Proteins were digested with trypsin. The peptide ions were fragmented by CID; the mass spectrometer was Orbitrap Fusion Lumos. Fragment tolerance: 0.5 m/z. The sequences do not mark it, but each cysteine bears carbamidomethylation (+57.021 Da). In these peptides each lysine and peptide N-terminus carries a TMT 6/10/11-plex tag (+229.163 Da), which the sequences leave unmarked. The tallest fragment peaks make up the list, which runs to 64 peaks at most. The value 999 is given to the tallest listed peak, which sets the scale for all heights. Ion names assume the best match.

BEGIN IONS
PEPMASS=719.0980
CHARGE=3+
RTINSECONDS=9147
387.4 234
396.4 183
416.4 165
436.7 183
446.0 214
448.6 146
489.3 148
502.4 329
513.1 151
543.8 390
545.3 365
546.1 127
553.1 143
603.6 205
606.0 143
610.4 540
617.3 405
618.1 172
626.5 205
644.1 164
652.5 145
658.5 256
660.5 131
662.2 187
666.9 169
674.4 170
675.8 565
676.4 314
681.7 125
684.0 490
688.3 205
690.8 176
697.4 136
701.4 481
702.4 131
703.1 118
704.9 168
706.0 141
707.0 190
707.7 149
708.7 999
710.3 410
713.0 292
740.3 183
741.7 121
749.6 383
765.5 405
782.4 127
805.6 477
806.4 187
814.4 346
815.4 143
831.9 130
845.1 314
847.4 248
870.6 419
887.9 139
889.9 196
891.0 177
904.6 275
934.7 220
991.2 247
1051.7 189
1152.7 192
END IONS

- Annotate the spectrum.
  416.4 y(3)
545.3 y(4)
658.5 y(5)
805.6 y(6)
904.6 y(7)
1051.7 y(8)
1152.7 y(9)
396.4 b(5)(2+)
446.0 b(6)(2+)
502.4 b(7)(2+)
553.1 b(8)(2+)
626.5 b(9)(2+)
675.8 b(10)(2+)
749.6 b(11)(2+)
870.6 b(13)(2+)
934.7 b(14)(2+)
991.2 b(15)(2+)
806.4 y(6) M+1

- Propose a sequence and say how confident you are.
  LIPHTVLTFVFLEQLR
Estimated probability: 0.99
Alternative assignments: none

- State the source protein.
  Mitochondrial dicarboxylate carrier (SLC25A10, Q9UBX3), residues 263 to 278.

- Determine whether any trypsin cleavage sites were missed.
  No, none.